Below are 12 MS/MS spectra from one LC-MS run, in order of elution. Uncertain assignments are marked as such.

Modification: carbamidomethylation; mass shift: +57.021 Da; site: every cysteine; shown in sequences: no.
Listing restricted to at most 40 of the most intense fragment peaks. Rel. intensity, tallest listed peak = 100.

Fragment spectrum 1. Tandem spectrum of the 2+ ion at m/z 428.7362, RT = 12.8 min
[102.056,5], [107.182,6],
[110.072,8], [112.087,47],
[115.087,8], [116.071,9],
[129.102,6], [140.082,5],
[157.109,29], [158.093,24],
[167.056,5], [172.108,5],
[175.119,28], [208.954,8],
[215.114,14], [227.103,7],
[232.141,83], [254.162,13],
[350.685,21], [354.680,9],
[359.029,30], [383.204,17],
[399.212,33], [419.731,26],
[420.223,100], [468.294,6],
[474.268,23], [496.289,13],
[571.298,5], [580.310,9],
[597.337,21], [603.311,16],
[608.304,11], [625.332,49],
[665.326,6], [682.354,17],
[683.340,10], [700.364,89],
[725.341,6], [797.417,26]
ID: RPELEGR 0.99
Cleavages seen: 6 of 6
Interpreted peaks: imm E 102.056 | imm R-NH3 112.087 | y1-H2O 157.109 | y1-NH3 158.093 | y1 175.119 | y2-NH3 215.114 | internal PE 227.103 | y2 232.141 | b2 254.162 | y6(2+) 350.685 | b3 383.204 | precursor-H2O(2+) 419.731 | precursor-NH3(2+) 420.223 | a4 468.294 | y4 474.268 | b4 496.289 | a5 597.337 | y5 603.311 | b5-NH3 608.304 | b5 625.332 | b6-NH3 665.326 | b6 682.354 | y6-NH3 683.340 | y6 700.364

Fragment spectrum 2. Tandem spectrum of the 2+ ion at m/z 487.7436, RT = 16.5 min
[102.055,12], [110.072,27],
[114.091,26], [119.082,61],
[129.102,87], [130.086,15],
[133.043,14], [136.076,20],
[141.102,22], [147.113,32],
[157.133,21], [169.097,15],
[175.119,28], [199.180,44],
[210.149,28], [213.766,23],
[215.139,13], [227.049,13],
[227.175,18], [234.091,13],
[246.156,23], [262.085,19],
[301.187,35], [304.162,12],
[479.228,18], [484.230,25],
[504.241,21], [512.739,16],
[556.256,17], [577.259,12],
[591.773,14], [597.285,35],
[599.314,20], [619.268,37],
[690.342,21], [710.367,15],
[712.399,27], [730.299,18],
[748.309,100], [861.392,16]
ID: LLEGEEER 0.90
Cleavages seen: 5 of 7
Interpreted peaks: imm E 102.055 | y1 175.119 | a2 199.180 | b2 227.175 | y2 304.162 | precursor-NH3(2+) 479.228 | y5 619.268 | y6-H2O 730.299 | y6 748.309 | y7 861.392

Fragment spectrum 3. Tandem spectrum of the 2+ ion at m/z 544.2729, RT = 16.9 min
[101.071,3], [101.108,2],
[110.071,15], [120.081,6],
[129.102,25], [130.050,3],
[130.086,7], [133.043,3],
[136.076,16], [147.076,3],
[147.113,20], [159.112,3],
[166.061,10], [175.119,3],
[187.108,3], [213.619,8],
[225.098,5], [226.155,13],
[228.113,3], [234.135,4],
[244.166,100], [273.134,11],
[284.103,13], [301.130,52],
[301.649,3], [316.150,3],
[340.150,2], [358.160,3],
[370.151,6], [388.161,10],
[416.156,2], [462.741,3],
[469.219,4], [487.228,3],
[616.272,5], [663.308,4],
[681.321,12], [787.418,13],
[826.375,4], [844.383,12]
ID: YHSVELDPK 0.99
Cleavages seen: 7 of 8
Interpreted peaks: imm K 101.108 | imm H 110.071 | y1-H2O 129.102 | y1-NH3 130.086 | imm Y 136.076 | y1 147.113 | internal SV-CO 159.112 | internal SV 187.108 | internal HS 225.098 | y2-H2O 226.155 | y2 244.166 | a2 273.134 | b2 301.130 | internal SVE 316.150 | internal ELD-H2O 340.150 | internal ELD 358.160 | b3-H2O 370.151 | b3 388.161 | y8(2+) 462.741 | b4-H2O 469.219 | b4 487.228 | b5 616.272 | y7 787.418 | b7-H2O 826.375 | b7 844.383

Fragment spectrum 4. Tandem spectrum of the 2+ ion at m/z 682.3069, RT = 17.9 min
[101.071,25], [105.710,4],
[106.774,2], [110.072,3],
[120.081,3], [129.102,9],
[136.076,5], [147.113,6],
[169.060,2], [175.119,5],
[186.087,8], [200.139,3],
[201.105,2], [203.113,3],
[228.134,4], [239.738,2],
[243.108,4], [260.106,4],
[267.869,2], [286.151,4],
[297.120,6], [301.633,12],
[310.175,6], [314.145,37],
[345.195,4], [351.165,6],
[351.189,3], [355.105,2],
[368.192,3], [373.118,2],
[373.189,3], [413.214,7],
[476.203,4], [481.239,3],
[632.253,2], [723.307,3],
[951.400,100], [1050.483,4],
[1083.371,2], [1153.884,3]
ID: ANQVPMSTECAR 0.90
Cleavages seen: 5 of 11
Interpreted peaks: imm Q 101.071 | b2-NH3 169.060 | y1 175.119 | b2 186.087 | internal QV-CO 200.139 | internal QV 228.134 | internal NQ 243.108 | a3 286.151 | b3-NH3 297.120 | b3 314.145 | b4 413.214 | y8(2+) 476.203 | y6 723.307 | y8 951.400

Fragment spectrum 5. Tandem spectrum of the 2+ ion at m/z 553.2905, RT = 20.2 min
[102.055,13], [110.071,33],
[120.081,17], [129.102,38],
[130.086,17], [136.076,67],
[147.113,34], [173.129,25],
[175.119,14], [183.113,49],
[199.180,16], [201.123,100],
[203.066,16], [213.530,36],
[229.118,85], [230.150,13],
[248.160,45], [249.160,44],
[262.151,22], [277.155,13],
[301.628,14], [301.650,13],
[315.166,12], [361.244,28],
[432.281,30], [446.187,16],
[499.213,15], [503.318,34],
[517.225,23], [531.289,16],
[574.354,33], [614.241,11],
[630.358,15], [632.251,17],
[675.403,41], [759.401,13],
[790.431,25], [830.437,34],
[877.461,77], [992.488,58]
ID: LDSDTAAAITK 0.99
Cleavages seen: 10 of 10
Interpreted peaks: y1-H2O 129.102 | y1-NH3 130.086 | y1 147.113 | a2 201.123 | internal DS 203.066 | b2 229.118 | y2-H2O 230.150 | y2 248.160 | internal TAAA 315.166 | y3 361.244 | y4 432.281 | y5 503.318 | y6 574.354 | y7 675.403 | y8 790.431 | y9 877.461 | y10 992.488

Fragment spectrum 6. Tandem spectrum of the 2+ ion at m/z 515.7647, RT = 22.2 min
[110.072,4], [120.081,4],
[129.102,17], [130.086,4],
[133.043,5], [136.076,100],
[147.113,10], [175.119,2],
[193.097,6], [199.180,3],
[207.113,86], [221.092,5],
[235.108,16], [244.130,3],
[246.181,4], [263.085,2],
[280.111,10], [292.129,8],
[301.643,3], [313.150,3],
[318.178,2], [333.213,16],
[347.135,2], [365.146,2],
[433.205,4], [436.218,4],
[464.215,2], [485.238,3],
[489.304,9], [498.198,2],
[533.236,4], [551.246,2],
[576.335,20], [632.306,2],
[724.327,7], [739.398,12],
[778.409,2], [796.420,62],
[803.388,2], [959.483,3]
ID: AYGYSGVSVK 0.99
Cleavages seen: 8 of 9
Interpreted peaks: y1-H2O 129.102 | y1-NH3 130.086 | imm Y 136.076 | y1 147.113 | internal YG-CO 193.097 | a2 207.113 | internal YG 221.092 | b2 235.108 | internal SGV 244.130 | y2 246.181 | b3 292.129 | y3 333.213 | internal GYSG 365.146 | y5 489.304 | y6 576.335 | y7 739.398 | y8-H2O 778.409 | y8 796.420 | y9 959.483

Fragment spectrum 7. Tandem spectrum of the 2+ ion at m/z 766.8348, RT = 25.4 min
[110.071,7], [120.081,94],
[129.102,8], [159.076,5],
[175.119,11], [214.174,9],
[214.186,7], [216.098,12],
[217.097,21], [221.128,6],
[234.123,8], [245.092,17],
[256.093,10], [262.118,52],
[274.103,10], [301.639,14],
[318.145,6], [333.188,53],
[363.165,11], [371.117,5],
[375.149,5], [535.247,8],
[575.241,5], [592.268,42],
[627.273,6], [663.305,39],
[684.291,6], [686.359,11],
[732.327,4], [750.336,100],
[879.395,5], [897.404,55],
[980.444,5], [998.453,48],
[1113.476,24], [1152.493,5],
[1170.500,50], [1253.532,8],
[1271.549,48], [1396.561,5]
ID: FNTGDTFSAGSDGTR 0.99
Cleavages seen: 11 of 14
Interpreted peaks: imm F 120.081 | internal TG 159.076 | y1 175.119 | internal NT 216.098 | a2 234.123 | b2-NH3 245.092 | internal TGD-H2O 256.093 | b2 262.118 | internal TGD 274.103 | y3 333.188 | b3 363.165 | internal TGDT 375.149 | y5 535.247 | y6-NH3 575.241 | y6 592.268 | y13-H2O(2+) 627.273 | y7 663.305 | y14-H2O(2+) 684.291 | y8-H2O 732.327 | y8 750.336 | y9-H2O 879.395 | y9 897.404 | y10-H2O 980.444 | y10 998.453 | y11 1113.476 | y12-H2O 1152.493 | y12 1170.500 | y13-H2O 1253.532 | y13 1271.549

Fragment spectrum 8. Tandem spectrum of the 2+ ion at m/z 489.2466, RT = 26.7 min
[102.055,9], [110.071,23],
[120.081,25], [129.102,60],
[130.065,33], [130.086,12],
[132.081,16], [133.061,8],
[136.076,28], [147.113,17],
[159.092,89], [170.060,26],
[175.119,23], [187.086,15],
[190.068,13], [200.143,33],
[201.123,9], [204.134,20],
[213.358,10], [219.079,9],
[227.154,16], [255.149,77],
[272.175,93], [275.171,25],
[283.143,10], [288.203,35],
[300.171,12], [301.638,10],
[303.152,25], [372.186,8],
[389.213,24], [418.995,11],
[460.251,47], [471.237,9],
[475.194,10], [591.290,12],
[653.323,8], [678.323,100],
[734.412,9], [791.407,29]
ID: WLMASNQK 0.90
Cleavages seen: 5 of 7
Interpreted peaks: y1-H2O 129.102 | y1-NH3 130.086 | y1 147.113 | imm W 159.092 | a2 272.175 | y2 275.171 | b2 300.171 | y3-NH3 372.186 | y3 389.213 | y6 678.323 | y7 791.407

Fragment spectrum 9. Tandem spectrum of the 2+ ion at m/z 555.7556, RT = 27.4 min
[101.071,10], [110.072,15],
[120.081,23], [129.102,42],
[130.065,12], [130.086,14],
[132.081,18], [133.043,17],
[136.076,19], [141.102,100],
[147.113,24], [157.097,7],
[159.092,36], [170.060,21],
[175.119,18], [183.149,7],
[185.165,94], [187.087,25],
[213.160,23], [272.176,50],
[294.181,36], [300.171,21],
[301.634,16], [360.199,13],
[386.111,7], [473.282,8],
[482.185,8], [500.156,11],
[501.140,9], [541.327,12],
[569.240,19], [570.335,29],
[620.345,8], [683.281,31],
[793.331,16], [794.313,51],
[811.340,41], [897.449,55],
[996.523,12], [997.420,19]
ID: LWQNCDFK 0.99
Cleavages seen: 6 of 7
Interpreted peaks: imm Q 101.071 | imm F 120.081 | y1-H2O 129.102 | y1-NH3 130.086 | imm C(cam) 133.043 | y1 147.113 | imm W 159.092 | a2 272.176 | y2 294.181 | b2 300.171 | y4 569.240 | y5 683.281 | y6-H2O 793.331 | y6-NH3 794.313 | y6 811.340 | y7 997.420

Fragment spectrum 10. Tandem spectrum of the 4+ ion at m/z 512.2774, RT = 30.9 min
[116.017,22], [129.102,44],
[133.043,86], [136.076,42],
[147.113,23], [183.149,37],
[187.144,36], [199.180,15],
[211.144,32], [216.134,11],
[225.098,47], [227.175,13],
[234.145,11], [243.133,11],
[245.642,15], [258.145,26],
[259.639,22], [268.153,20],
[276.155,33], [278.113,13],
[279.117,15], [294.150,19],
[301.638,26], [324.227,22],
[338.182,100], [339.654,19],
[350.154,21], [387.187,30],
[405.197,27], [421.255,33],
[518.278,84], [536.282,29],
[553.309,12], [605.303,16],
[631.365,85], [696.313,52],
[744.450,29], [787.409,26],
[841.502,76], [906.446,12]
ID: TIKDHLETAGTAIKDFGTK 0.60
Interpreted peaks: y1-H2O 129.102 | y1 147.113 | a2 187.144

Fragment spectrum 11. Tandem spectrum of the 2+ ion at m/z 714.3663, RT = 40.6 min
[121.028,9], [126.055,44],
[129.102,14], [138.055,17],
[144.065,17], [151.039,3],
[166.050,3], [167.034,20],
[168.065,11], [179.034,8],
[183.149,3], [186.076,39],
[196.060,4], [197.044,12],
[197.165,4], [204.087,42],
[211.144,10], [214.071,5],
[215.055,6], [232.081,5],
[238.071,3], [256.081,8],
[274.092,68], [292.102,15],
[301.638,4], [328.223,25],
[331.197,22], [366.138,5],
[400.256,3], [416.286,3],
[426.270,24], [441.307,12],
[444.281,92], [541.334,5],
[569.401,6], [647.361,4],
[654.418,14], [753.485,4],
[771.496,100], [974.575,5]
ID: none found

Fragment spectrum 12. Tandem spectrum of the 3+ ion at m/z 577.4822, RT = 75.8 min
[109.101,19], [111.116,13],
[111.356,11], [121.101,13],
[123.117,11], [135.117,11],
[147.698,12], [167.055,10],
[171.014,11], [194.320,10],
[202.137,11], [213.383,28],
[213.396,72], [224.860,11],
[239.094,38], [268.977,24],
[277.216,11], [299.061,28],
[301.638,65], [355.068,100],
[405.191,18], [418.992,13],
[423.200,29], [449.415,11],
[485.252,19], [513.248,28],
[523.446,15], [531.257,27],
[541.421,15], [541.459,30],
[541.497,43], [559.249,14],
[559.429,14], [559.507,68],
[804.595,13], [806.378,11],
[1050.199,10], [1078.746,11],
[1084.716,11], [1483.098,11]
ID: no peptide assigned

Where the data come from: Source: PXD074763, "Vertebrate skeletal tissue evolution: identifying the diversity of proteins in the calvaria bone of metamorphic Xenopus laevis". The specimen is from Xenopus laevis. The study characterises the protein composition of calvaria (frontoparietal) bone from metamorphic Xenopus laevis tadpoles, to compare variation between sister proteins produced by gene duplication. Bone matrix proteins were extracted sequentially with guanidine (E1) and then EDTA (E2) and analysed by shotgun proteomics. Protease for the digest: trypsin. Tandem mass spectra were obtained on Q Exactive HF-X by means of HCD fragmentation.